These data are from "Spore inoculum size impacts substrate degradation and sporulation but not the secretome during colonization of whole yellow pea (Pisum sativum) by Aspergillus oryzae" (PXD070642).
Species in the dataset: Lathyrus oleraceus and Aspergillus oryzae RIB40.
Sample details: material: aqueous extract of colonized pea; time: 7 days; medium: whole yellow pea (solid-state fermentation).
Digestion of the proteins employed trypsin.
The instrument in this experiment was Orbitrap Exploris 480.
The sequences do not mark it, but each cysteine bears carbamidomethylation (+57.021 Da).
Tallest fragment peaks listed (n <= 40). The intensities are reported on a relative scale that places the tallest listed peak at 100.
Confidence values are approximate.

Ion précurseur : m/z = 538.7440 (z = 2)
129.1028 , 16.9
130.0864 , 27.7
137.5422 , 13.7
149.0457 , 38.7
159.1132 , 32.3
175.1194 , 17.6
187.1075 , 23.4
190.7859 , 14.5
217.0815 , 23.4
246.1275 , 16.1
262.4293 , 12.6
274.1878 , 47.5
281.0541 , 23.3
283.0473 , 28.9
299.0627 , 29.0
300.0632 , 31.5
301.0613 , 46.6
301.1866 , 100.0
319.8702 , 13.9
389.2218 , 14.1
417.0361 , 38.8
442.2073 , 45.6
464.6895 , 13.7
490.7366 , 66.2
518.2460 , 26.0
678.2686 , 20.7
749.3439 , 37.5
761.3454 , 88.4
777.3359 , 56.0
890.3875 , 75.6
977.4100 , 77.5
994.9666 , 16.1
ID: VSEGGEEDVR, probability 0.99
Chemical formula: C42H69N13O20
Calculated mass: 1075.4782 Da
Precursor error: -4.4 ppm
Bonds covered: 4 of 9
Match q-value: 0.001
Measured neutral mass: 1075.473 Da
Order not fixed by the main ion series: V1-S2, G4-D8
Assignments: a2 (159.11); y1 (175.12); b2 (187.11); y2 (274.19); y7 (761.35); y8 (890.39)